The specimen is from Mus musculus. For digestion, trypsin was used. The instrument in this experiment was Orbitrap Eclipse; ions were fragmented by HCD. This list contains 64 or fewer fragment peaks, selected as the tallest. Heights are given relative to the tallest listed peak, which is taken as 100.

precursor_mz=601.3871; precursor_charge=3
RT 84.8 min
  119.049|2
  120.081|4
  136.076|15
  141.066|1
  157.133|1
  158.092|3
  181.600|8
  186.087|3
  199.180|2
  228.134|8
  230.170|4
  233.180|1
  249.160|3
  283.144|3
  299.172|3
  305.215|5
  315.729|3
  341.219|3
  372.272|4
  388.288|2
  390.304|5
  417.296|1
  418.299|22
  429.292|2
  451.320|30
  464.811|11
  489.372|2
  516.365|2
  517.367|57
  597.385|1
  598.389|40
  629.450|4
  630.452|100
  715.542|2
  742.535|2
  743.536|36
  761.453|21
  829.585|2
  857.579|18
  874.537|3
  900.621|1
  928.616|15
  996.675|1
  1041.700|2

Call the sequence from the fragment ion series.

The precursor has m/z 601.3871 and charge 3+, which gives a neutral mass of 1801.139 Da.

From a start of water plus a proton (19.018), the y ions read from the C-terminal end:
y1 451.320: +432.302 = K(+304.21)
y2 598.389: +147.069 = F
y3 761.453: +163.064 = Y
y4 874.537: +113.084 = L/I
Remainder from the last y ion to MH+: 927.61 = an unresolved gap

b series, reading in from the N-terminus, initial value a proton (1.007):
b1 418.299: +417.292 = L/I with the terminal +304.21
b2 517.367: +99.068 = V
b3 630.452: +113.085 = L/I
b4 743.536: +113.084 = L/I
b5 857.579: +114.043 = N
b6 928.616: +71.037 = A
b7 1041.700: +113.084 = L/I
Gap between the last b ion and the whole peptide (MH+, less water): 742.44 = an unresolved gap

The assignment is (+304.21)-LVLINALYFK(+304.21), and calculation gives its mass as 1801.136 Da. Note that the steps do not separate L from I.

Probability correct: 99%
Ion assignments:
120.081: immonium F
136.076: immonium Y
158.092: internal NA-CO
186.087: internal NA
228.134: internal IN
299.172: internal INA
305.215: cleaved tag
341.219: internal LIN
390.304: a1
418.299: b1
451.320: y1
489.372: a2
517.367: b2
598.389: y2
630.452: b3
715.542: a4
743.536: b4
761.453: y3
829.585: a5
857.579: b5
874.537: y4
900.621: a6
928.616: b6
1041.700: b7